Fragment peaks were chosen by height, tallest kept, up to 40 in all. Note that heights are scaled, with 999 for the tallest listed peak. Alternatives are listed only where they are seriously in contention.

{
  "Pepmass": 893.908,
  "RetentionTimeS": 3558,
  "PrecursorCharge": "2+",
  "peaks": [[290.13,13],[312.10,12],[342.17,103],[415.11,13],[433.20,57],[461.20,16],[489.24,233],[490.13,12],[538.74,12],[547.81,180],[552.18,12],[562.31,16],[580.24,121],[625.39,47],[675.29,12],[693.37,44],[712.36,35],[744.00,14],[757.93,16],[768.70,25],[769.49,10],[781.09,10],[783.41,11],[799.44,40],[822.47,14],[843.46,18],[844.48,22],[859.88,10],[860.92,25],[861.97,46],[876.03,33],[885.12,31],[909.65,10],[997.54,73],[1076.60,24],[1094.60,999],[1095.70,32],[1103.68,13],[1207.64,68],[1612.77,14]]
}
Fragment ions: 433.20 is b3 | 547.81 is y10++ | 562.31 is b4-H2O | 580.24 is b4 | 625.39 is y5 | 693.37 is b5 | 712.36 is y6 | 799.44 is y7 | 885.12 is p-H2O++ | 997.54 is y9 | 1076.60 is y10-H2O | 1094.60 is y10 | 1095.70 is y10 isotope | 1207.64 is y11 | 1612.77 is b14
Peptide: (ac)-TEC(cam)FLPPTSSPSEHR - 99%
Elemental formula: C76H115N21O27S; Explained intensity: 71%; Backbone bonds with an ion: 8 of 14; Protein: RalA-binding protein 1 (RALBP1, Q15311); Taxon: Homo sapiens; Observed mass: 1785.801 Da

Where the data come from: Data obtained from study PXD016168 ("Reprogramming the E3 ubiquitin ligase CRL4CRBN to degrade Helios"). The biological material was derived from Homo sapiens. Experimental condition: run type: fraction series; strain: Jurkat; material: cells; health: T-cell acute lymphoblastic leukemia cell line; time: 4 hours; tmt channels: vehicle (DMSO) x3, ALV1 1 µM, ALV2 1 µM; fraction: 8. The digest was prepared with trypsin. Peptides were fragmented with CID and the spectra were recorded on Orbitrap Fusion Lumos. MS2 resolution: low (0.5 m/z tolerance).